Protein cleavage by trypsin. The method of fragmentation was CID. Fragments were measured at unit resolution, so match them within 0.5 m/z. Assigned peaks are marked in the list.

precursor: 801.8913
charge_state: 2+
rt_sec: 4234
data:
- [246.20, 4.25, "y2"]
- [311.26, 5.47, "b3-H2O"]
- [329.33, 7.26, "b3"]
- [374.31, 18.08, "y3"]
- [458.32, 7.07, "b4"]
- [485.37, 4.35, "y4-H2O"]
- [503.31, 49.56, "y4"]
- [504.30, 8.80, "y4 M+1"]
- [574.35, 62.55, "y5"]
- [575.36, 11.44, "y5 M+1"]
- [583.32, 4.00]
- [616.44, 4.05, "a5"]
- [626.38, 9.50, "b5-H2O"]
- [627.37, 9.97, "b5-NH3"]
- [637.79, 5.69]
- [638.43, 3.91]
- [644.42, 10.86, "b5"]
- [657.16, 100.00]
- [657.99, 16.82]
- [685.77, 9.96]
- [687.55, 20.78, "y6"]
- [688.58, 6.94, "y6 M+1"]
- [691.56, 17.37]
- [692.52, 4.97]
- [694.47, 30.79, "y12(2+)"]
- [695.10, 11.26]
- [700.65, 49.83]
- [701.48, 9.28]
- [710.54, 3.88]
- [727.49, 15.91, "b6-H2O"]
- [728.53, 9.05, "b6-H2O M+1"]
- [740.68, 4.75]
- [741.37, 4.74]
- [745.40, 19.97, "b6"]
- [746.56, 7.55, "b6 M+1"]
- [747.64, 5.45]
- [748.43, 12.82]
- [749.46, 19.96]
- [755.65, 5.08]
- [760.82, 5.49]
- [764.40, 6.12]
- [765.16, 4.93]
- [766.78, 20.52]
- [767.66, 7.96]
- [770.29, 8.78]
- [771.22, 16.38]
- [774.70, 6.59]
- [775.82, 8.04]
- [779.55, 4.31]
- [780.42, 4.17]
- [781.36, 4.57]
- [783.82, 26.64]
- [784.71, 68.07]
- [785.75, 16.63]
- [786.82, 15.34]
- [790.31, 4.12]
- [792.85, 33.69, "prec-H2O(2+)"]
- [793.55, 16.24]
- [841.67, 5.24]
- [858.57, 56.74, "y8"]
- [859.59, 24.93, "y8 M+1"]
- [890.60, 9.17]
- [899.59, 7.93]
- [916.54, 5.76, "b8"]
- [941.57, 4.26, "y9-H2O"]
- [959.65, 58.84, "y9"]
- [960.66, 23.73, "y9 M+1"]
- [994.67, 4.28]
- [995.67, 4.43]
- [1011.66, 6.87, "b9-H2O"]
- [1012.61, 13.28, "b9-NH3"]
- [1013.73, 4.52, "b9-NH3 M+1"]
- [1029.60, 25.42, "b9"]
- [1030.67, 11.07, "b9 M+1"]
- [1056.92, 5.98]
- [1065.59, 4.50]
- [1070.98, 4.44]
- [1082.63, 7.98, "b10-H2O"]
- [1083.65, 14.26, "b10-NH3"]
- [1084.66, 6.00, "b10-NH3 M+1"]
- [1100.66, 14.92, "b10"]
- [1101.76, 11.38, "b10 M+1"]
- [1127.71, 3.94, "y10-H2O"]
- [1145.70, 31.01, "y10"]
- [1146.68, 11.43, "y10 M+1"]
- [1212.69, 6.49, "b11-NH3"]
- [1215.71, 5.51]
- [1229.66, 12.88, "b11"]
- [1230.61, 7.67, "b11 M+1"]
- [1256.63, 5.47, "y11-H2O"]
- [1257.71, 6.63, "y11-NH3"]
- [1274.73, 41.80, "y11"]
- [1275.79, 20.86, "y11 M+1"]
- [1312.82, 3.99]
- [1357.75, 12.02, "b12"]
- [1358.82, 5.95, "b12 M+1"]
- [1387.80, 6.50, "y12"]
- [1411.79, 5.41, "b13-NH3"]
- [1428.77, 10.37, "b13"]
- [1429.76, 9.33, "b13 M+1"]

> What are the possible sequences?
  NTIEE[+57.0215]TGNLAEQAR - 0.90

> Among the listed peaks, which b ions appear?
b3, b4, b5, b6, b8, b9, b10, b11, b12 and b13.